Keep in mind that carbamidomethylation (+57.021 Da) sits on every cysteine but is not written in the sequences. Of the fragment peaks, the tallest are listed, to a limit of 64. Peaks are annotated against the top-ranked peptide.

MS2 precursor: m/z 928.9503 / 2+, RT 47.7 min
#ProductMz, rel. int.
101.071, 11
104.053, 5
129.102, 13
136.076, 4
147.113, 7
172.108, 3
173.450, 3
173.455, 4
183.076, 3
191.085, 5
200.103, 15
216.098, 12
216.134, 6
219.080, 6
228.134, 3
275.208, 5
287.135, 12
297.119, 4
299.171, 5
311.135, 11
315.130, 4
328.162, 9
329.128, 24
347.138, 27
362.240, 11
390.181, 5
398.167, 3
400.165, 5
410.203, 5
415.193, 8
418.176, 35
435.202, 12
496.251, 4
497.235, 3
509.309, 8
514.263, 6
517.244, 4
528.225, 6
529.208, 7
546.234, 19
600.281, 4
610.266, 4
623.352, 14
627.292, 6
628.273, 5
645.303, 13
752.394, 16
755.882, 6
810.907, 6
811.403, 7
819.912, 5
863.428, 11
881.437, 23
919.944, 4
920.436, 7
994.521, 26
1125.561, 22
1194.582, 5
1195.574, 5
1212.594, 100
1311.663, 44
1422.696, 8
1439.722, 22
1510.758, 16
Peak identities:
| m/z | ion |
|---|---|
| 1212.594 | y10 |
| 1311.663 | y11 |
| 418.176 | b4 |
| 347.138 | b3 |
| 994.521 | y8 |
| 329.128 | b3-18 |
| 881.437 | y7 |
| 1125.561 | y9 |
| 1439.722 | y12 |
| 546.234 | b5 |
| 752.394 | y6 |
| 1510.758 | y13 |
| 200.103 | QA internal |
| 623.352 | y5 |
| 129.102 | y1-18 |
| 645.303 | b6 |
| 287.135 | SQA internal |
| 216.098 | SQ internal |
| 863.428 | y15^2+ |
| 362.240 | y3 |
| 101.071 | Imm-Q |
| 328.162 | QAQ internal |
| 509.309 | y4 |
| 1422.696 | y12-17 |
| 415.193 | SQAQ internal |
| 811.403 | y14-17^2+ |
| 920.436 | prec-17^2+ |
| 147.113 | y1 |
| 529.208 | b5-17 |
| 219.080 | b2 |
| 810.907 | y14-18^2+ |
| 627.292 | b6-18 |
| 216.134 | SK internal |
| 755.882 | y13^2+ |
| 528.225 | b5-18 |
| 1195.574 | y10-17 |
| 275.208 | y2 |
| 819.912 | y14^2+ |
| 400.165 | b4-18 |
| 104.053 | Imm-M |
| 390.181 | a4 |
| 191.085 | a2 |
| 299.171 | AQV internal |
| 1194.582 | y10-18 |
| 628.273 | b6-17 |
| 919.944 | prec-18^2+ |
| 172.108 | QA-28 internal |
| 228.134 | QV internal |
Best candidate: MSQAQVSMLEENFSKK
Probability correct: 99%
Not ruled out: none in contention
Chemical formula: C78H129N21O27S2
Monoisotopic mass: 1855.8808 Da
Precursor mass error: +2.8 ppm
Explained intensity: 89%
Organism: Sulfurospirillum multivorans
Order not shown by the fragments: none

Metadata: Organisms in this study: Sulfurospirillum multivorans and Sulfurospirillum cavolei NBRC 109482. Conditions of this sample: material: cells; extract: crude extract, short SDS gel cleanup. The digest was prepared with trypsin. The measurements used Orbitrap Fusion as the mass spectrometer and HCD for fragmentation.